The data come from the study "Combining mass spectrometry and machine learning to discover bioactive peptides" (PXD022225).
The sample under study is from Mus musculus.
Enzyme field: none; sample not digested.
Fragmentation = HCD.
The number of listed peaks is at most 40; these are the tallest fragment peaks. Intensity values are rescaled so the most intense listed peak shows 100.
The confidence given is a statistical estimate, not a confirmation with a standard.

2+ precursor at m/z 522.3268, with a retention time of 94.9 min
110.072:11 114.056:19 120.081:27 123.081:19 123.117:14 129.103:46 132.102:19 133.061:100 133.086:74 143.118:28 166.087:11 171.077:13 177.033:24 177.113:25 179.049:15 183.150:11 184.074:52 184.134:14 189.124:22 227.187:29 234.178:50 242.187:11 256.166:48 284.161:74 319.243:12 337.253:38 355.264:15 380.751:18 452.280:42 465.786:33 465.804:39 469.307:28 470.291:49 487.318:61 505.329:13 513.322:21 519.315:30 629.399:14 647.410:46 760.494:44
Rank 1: [+42.0106]-AGLLKKTTGL
ID confidence: 0.99
Alternatives: -
PTMs: acetylation on the N-terminus; Monoisotopic mass: 1042.6386 Da; Bond coverage: 7 of 9; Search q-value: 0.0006; Protein match: NADH dehydrogenase [ubiquinone] 1 alpha subcomplex subunit 5 (Ndufa5, Q9CPP6); Precursor neutral mass: 1042.639 Da; Order not fixed by the main ion series: K6-T8
Interpreted peaks: {"y1 +L": 132.102, "y2 +G": 189.124, "y5 +KTT": 519.315, "y6 +K": 647.410, "y7 +L": 760.494, "y7²⁺": 380.751, "y9²⁺ +GL": 465.804, "b1 +[+42.0106]-A": 114.056, "b2 +G": 171.077, "b3 +L": 284.161, "y6-H2O": 629.399, "a3": 256.166, "precursor-H2O²⁺": 513.322}